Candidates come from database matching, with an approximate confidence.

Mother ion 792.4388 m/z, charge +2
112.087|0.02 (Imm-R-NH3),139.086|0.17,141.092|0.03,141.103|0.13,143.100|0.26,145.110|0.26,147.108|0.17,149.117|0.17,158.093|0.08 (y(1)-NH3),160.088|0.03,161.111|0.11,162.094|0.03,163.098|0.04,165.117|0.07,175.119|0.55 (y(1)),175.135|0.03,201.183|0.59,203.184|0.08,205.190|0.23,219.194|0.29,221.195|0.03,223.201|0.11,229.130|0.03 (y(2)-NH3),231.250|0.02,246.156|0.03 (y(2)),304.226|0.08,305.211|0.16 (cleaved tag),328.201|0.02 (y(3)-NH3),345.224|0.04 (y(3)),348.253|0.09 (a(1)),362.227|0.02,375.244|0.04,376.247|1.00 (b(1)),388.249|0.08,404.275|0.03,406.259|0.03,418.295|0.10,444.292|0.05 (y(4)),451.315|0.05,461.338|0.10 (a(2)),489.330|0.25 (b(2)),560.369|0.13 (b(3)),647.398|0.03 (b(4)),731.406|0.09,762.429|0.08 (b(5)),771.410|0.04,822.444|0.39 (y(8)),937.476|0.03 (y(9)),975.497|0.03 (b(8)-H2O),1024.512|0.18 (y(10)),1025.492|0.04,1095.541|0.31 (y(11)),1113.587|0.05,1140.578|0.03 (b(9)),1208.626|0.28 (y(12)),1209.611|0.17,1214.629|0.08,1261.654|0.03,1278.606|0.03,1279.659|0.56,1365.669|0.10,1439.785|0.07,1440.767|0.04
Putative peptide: (itraq8)-AIASDGSSFVVAR
Match confidence: 0.99
Calculated mass: 1582.8622 Da
Order not fixed by the main ion series: G6-F9

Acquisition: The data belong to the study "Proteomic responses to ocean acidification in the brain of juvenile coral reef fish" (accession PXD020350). The material is from Acanthochromis polyacanthus. The sample: material: whole brain; time: juvenile, 5 weeks old; extract: protein, tryptic peptides, SCX fractionated; mixed channels: control and elevated CO2 (short-term, long-term, inter-generational) for sensitive and tolerant parental phenotypes. enzyme=trypsin. Which instrument? Q Exactive HF.